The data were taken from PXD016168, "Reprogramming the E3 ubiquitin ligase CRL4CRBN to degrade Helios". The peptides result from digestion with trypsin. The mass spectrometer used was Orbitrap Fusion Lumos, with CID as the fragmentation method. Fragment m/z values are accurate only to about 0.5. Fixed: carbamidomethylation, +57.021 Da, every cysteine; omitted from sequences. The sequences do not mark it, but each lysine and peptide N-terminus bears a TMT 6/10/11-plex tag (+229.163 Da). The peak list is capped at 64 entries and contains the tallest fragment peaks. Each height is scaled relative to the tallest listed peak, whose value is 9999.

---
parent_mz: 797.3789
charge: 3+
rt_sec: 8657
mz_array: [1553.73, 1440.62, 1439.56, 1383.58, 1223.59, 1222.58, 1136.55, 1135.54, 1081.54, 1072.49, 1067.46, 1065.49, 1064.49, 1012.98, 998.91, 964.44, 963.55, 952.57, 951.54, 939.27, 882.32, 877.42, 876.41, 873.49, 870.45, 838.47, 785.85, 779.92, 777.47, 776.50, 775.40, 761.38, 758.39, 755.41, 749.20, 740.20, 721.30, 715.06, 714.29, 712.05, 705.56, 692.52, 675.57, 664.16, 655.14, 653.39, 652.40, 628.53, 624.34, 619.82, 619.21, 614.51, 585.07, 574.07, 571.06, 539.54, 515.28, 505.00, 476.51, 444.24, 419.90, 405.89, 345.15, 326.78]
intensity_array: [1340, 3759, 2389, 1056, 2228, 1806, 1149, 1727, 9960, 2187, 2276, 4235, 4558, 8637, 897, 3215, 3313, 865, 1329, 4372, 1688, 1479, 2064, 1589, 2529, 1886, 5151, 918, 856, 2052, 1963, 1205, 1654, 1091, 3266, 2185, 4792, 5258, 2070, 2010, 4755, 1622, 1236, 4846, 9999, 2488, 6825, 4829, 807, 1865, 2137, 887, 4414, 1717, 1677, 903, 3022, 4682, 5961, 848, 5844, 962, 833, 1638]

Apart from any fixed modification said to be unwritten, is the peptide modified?
Nope.

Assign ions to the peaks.
775.40 = y6; 876.41 = y7; 963.55 = y8; 1064.49 = y9; 1135.54 = y10; 1222.58 = y11; 1439.56 = y13; 345.15 = b1; 444.24 = b2; 515.28 = b3; 652.40 = b4; 326.78 = b4++; 838.47 = b5; 419.90 = b5++; 951.54 = b6; 476.51 = b6++; 505.00 = b7++; 585.07 = b8++; 664.16 = b10++; 714.29 = b11++; 882.32 = b14++; 939.27 = b15++; 1012.98 = b16++; 721.30 = b17+++; 655.14 = b10-H2O++; 705.56 = b11-H2O++; 624.34 = a4; 628.53 = b9++ or y5; 653.39 = b4 isotope; 877.42 = y7 isotope; 952.57 = b6 isotope; 1136.55 = y10 isotope

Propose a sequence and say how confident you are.
DVAHWLGCSATSTFNFHPN, probability 99%

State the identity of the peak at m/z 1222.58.
For m/z 1222.58, the assignment is y11: the last 11 residues (SATSTFNFHPN), charge 1+.

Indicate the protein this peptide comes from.
U5 small nuclear ribonucleoprotein 200 kDa helicase (SNRNP200, O75643), residues 1499 to 1517.